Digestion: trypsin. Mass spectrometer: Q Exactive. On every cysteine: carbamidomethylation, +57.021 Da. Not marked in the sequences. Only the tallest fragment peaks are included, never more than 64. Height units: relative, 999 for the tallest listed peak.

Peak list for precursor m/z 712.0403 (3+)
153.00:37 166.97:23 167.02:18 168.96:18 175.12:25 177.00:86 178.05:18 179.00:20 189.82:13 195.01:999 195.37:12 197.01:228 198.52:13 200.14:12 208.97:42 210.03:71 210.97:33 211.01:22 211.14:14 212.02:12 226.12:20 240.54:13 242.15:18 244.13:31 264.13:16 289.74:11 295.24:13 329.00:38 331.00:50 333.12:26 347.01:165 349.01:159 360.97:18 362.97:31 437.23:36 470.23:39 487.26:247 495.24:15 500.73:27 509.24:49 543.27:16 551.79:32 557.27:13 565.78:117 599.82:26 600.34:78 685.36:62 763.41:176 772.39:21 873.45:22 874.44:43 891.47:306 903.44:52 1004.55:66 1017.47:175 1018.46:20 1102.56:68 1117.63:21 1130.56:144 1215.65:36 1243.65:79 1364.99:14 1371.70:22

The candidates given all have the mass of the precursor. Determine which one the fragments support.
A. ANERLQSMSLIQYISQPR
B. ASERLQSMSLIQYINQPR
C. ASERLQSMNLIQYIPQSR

Which one? C, ASERLQSMNLIQYIPQSR. Compare the matched b and y ions: 14 for A, 4 for B and 17 for C.

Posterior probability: 0.99
Assignments:
y7	891.47
y4	487.26
y6	763.41
b9	1017.47
b10	1130.56
b10(2+)	565.78
b11	1243.65
y5	600.34
a10	1102.56
y8	1004.55
b6	685.36
b8	903.44
b9(2+)	509.24
y7-17	874.44
y4-17	470.23
a11	1215.65
y7-18(2+)	437.23
y4(2+)	244.13
b9-17(2+)	500.73
int SMN	333.12
y1	175.12
y7-18	873.45
b12	1371.70
b7	772.39
y9	1117.63
int PQ	226.12
int LQ	242.15
int IP	211.14
b10-17(2+)	557.27